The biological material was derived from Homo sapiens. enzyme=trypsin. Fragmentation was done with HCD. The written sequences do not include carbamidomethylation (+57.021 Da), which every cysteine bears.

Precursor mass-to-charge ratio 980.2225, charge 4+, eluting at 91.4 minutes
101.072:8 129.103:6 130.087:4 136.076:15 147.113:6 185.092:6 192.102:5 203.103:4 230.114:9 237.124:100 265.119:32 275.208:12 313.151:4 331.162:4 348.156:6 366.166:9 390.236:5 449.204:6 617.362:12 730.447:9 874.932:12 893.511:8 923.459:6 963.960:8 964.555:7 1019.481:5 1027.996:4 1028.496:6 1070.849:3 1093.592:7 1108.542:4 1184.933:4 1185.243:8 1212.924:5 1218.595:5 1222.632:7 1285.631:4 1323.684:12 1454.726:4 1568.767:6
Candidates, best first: {"TYTTQLEDLRQEASNLQTQENMTEEAYINLDKK": "very high"}
Modified residues: none | Molecular formula: C165H265N45O63S | Explained intensity: 90% | Protein match: Nesprin-2 (SYNE2, Q8WXH0) | Order not fixed by the main ion series: T1-Y2, T4-Q5, E7-L16, T18-E20, N29-L30
Fragment ions: 101.072 is imm(Q), 129.103 is y1-H2O, 130.087 is y1-NH3, 136.076 is imm(Y), 147.113 is y1, 185.092 is int(TT-H2O), 203.103 is int(TT), 230.114 is int(TQ), 237.124 is a2, 265.119 is b2, 275.208 is y2, 313.151 is int(TTQ-H2O), 331.162 is int(TTQ), 348.156 is b3-H2O, 366.166 is b3, 390.236 is y3, 449.204 is b4-H2O, 617.362 is y5, 730.447 is y6, 893.511 is y7, 923.459 is b16-H2O++, 963.960 is y16++, 964.555 is y8, 1019.481 is y17-NH3++, 1027.996 is y17++, 1028.496 is y17++ 13C, 1070.849 is y27+++, 1093.592 is y9, 1108.542 is y28+++, 1218.595 is y31+++, 1222.632 is y10, 1323.684 is y11, 1454.726 is y12, 1568.767 is y13